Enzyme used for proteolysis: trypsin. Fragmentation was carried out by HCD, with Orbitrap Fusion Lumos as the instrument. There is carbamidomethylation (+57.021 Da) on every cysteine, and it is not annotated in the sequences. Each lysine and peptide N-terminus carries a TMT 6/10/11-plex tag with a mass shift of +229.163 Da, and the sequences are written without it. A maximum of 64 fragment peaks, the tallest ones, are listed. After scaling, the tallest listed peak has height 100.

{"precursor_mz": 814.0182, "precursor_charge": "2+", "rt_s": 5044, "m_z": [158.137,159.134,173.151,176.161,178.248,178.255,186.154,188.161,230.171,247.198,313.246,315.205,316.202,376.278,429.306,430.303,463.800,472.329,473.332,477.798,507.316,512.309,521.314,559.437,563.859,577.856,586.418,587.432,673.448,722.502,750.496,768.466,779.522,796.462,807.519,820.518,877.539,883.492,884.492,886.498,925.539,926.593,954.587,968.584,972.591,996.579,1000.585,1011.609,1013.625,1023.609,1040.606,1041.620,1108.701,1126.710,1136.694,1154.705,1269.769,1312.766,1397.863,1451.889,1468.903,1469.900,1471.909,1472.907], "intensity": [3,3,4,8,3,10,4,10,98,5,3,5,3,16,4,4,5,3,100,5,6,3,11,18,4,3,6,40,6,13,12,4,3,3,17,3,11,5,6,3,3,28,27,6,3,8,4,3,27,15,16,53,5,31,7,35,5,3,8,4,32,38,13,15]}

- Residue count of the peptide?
  The peptide has 8 residues.

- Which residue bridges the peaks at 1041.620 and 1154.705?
  Between the peaks lies a gap of 113.085, matching leucine or isoleucine (L/I), for which the residue mass is 113.084.

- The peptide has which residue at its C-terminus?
  Lysine, symbol K.

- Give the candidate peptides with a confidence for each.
  KYGFSLPK
Conf.: 99%
Lower-ranked matches: none in contention

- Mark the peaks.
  [(376.278, "y1 +K"), (473.332, "y2 +P"), (586.418, "y3 +L"), (673.448, "y4 +S"), (820.518, "y5 +F"), (877.539, "y6 +G"), (1040.606, "y7 +Y"), (587.432, "b1 +K"), (750.496, "b2 +Y"), (807.519, "b3 +G"), (954.587, "b4 +F"), (477.798, "b4++"), (1041.620, "b5 +S"), (521.314, "b5++"), (1154.705, "b6 +L"), (577.856, "b6++"), (1023.609, "b5-H2O"), (512.309, "b5-H2O++"), (1136.694, "b6-H2O"), (559.437, "a1"), (722.502, "a2"), (779.522, "a3"), (926.593, "a4"), (1013.625, "a5"), (1126.710, "a6"), (230.171, "whole tag")]